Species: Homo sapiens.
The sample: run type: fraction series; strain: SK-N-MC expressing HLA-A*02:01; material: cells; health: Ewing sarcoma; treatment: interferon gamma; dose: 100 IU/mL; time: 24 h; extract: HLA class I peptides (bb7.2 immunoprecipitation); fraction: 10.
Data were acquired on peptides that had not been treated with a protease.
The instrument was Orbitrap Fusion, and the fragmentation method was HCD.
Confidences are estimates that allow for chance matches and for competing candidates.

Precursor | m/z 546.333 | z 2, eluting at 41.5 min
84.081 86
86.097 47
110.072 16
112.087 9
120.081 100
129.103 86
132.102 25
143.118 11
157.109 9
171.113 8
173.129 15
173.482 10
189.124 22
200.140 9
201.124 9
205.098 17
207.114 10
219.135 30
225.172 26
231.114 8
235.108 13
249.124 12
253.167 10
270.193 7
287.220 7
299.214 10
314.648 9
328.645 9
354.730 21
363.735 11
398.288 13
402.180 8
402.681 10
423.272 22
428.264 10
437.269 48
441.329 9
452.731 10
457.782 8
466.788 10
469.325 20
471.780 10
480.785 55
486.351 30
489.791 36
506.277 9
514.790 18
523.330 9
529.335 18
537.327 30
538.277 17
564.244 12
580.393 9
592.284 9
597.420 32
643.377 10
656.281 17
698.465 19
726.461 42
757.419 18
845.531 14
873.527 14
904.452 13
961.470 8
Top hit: RLKAKEFSL
Confidence: 99%
Mods: none
Share of listed intensity explained: 57%
Bond coverage: 7 of 8
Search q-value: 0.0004
Protein's organism: Homo sapiens
Residues whose order the peaks leave open: R1-L2
Labelled peaks:
84.081  Imm-K-NH3
86.097  Imm-L/I
112.087  Imm-R-NH3
120.081  Imm-F
132.102  y1
200.140  internal-KA
201.124  y2-H2O
207.114  internal-FS-CO
219.135  y2
235.108  internal-FS
253.167  b2-NH3
270.193  b2
299.214  b5++
354.730  b6-H2O++
363.735  b6++
398.288  b3
428.264  b7-H2O++
437.269  b7++
441.329  a4
469.325  b4
471.780  b8-H2O++
480.785  b8++
537.327  parent-H2O++
580.393  b5-NH3
597.420  b5
698.465  a6
726.461  b6
845.531  a7
873.527  b7
Another precursor seems to contribute: KLSSINNM(ox)GL [z=2] - y2 189.124, b5 529.335, y5 564.244, b6 643.377, b7 757.419, b8 904.452